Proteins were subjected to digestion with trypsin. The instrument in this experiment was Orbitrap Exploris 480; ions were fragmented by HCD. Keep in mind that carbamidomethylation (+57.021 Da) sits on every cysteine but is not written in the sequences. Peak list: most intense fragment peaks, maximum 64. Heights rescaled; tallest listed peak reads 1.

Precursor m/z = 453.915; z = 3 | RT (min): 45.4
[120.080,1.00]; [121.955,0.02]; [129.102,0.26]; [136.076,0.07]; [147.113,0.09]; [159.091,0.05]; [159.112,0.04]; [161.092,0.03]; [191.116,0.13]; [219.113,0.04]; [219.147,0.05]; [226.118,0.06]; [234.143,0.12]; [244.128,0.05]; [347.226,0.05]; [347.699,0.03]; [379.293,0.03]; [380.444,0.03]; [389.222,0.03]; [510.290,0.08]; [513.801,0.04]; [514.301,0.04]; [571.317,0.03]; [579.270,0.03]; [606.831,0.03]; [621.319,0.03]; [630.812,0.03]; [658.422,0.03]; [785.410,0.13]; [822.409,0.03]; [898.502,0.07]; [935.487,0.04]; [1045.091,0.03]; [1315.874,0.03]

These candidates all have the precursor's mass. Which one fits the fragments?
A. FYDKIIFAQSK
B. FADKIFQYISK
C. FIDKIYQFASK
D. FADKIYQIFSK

Choice B (FADKIFQYISK).

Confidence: 0.99
Peak annotations: immonium F (120.080), y1-H2O (129.102), immonium Y (136.076), y1 (147.113), a2 (191.116), b2 (219.113), y2 (234.143), internal DK (244.128), y3 (347.226), y4 (510.290), y8++ (513.801), y8++ isotope (514.301), y9++ (571.317), y10++ (606.831), y5-NH3 (621.319), y6 (785.410), y7 (898.502)